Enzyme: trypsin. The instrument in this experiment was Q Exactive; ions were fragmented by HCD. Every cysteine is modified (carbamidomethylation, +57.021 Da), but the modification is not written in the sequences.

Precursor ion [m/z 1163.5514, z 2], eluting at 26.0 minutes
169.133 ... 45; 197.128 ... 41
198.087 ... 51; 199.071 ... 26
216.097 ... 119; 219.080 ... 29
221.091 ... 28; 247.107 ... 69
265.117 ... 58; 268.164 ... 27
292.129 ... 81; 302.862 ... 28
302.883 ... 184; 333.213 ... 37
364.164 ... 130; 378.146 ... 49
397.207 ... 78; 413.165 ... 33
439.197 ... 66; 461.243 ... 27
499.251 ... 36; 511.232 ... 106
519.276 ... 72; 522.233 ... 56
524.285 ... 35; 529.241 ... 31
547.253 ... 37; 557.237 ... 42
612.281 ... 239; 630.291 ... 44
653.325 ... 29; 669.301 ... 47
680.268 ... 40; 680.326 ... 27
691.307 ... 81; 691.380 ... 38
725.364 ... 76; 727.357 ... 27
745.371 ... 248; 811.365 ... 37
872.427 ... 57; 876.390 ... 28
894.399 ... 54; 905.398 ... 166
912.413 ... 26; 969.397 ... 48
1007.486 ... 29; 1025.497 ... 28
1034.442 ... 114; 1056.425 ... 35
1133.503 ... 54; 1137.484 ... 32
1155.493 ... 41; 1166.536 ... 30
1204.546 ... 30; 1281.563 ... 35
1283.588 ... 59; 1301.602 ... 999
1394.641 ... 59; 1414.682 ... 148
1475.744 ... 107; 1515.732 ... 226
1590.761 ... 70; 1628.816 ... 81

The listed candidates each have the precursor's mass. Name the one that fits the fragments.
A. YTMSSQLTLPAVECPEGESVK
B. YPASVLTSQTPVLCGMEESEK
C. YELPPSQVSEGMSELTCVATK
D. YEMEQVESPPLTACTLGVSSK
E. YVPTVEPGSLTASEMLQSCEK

Pick A, YTMSSQLTLPAVECPEGESVK. How many b and y ions does each candidate match? 15 for A, 0 for B, 1 for C, 0 for D and 1 for E.

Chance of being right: 99%
Assignments:
m/z 1301.602: y12
m/z 745.371: y7
m/z 1515.732: y14
m/z 905.398: y8
m/z 1414.682: y13
m/z 216.097: int(SQ)
m/z 1034.442: y9
m/z 1628.816: y15
m/z 397.207: int(PAVE)
m/z 519.276: y5
m/z 247.107: b2-H2O
m/z 1283.588: y12-H2O
m/z 265.117: b2
m/z 1133.503: y10
m/z 894.399: b8-H2O
m/z 198.087: int(SQ-H2O)
m/z 378.146: b3-H2O
m/z 557.237: int(PAVEC)
m/z 680.268: b6-H2O
m/z 333.213: y3
m/z 811.365: b7
m/z 413.165: int(PEGE)
m/z 1204.546: y11
m/z 1007.486: b9-H2O
m/z 219.080: int(MS)
m/z 1025.497: b9
m/z 727.357: y7-H2O
m/z 268.164: int(PAV)
m/z 912.413: b8